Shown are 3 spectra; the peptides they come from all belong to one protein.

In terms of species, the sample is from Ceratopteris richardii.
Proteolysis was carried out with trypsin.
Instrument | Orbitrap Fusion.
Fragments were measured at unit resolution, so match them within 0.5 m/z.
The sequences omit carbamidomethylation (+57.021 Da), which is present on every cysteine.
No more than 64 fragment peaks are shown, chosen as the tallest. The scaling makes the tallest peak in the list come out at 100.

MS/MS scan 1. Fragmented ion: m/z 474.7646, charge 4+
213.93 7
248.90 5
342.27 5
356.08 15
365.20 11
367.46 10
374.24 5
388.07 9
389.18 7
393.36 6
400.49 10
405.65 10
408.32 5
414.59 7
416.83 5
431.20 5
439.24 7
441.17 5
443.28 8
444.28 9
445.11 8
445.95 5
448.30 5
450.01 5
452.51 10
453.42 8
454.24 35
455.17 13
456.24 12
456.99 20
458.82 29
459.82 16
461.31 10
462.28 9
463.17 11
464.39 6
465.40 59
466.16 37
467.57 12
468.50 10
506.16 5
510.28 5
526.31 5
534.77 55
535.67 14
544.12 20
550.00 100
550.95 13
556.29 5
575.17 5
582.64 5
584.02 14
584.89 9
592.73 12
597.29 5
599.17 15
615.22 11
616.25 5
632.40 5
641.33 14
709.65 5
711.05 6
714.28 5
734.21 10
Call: TM[+15.9949]TQHNVGALLVVKPSGK (confidence 99%)
Fragment matches: 365.20 [b6++], 388.07 [y4], 443.28 [b8++], 534.77 [y11++], 550.00 [y16+++], 599.17 [y17+++], 615.22 [b5 or y6], 641.33 [b12++ or y13++]

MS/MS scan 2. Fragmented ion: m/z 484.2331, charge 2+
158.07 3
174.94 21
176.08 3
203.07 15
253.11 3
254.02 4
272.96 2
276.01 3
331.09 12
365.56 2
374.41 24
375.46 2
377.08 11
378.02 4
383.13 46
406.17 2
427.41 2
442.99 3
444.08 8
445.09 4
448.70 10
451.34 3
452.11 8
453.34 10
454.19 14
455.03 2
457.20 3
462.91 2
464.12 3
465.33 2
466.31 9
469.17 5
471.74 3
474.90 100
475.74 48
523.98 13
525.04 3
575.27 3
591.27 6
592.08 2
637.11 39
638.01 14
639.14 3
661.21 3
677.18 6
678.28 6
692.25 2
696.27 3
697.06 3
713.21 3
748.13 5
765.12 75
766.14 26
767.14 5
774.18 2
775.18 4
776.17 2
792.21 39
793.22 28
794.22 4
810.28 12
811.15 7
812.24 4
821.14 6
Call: AMQLM[+15.9949]TEK (confidence 99%)
Fragment matches: 174.94 [a2], 203.07 [b2], 276.01 [y2], 331.09 [b3], 377.08 [y3], 383.13 [y6++], 444.08 [b4], 448.70 [y7++], 474.90 [precursor-H2O++], 523.98 [y4], 525.04 [y4 iso1], 591.27 [b5], 592.08 [b5 iso1], 637.11 [y5], 638.01 [y5 iso1], 692.25 [b6], 765.12 [y6], 766.14 [y6 iso1], 821.14 [b7]

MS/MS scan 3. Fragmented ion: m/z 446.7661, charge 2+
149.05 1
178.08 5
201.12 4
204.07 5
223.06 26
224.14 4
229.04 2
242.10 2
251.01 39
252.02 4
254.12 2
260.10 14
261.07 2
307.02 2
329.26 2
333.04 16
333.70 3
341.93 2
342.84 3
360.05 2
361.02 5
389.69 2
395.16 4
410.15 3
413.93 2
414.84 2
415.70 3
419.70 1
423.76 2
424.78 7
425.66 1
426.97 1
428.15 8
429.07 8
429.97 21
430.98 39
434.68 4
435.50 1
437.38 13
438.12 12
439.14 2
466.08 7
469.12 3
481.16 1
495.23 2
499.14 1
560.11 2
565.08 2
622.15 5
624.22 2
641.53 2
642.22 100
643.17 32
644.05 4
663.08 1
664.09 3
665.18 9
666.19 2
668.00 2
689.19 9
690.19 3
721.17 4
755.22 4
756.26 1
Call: HIPVIEGK (confidence 90%)
Fragment matches: 204.07 [y2], 223.06 [a2], 251.01 [b2], 333.04 [y3], 428.15 [y4-H2O], 437.38 [precursor-H2O++], 642.22 [y6], 643.17 [y6 iso1], 689.19 [b6], 690.19 [b6 iso1]

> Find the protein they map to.
CBS domain-containing protein (KP509_04G044300, A0A8T2UWG9).

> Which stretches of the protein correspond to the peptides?
TMTQHNVGALLVVKPSGK (84-101), AMQLMTEK (151-158), HIPVIEGK (162-169).

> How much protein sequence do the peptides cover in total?
In residues: 34 of 203, or 17%.